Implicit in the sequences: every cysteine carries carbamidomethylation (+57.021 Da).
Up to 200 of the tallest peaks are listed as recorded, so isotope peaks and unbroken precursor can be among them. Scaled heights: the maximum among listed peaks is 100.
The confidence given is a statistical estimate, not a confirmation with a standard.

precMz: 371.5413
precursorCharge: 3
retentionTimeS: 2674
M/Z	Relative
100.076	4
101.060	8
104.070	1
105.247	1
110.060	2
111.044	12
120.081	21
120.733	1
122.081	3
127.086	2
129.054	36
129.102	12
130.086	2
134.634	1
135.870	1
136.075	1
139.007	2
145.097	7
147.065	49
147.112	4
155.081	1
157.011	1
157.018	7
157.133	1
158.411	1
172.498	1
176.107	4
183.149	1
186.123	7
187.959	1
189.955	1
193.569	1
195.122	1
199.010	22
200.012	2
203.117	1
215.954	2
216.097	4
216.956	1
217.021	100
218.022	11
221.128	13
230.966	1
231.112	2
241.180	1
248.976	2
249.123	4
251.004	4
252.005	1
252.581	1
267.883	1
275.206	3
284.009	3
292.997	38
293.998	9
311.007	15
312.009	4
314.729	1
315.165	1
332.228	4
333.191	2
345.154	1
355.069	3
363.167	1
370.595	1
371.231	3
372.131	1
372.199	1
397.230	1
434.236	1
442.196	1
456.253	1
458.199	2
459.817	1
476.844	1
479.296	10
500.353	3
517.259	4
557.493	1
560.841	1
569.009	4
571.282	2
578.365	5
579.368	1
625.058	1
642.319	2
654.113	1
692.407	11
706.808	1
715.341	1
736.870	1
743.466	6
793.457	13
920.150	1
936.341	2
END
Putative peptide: ATFTNVFGKK (confidence 99%)
Elemental formula: C52H81N13O14 | Calculated mass: 1111.6026 Da | Precursor mass error: -0.5 ppm | Matched intensity: 18% | Bonds covered: 7 of 9 | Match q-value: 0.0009 | Taxon: Homo sapiens | Measured neutral mass: 1111.602 Da | Residues whose order the peaks leave open: A1-F3
Annotated peaks:
mz,ion
147.112,y1
275.206,y2
332.228,y3
479.296,y4
578.365,y5
692.407,y6
793.457,y7
397.230,y7++
129.102,y1-H2O
130.086,y1-NH3
155.081,b2-H2O
145.097,a2
120.081,imm F
579.368,y5 isotope

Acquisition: Sample: Homo sapiens. No enzymatic digestion preceded the measurement of these peptides. MS instrument: Orbitrap Fusion Lumos.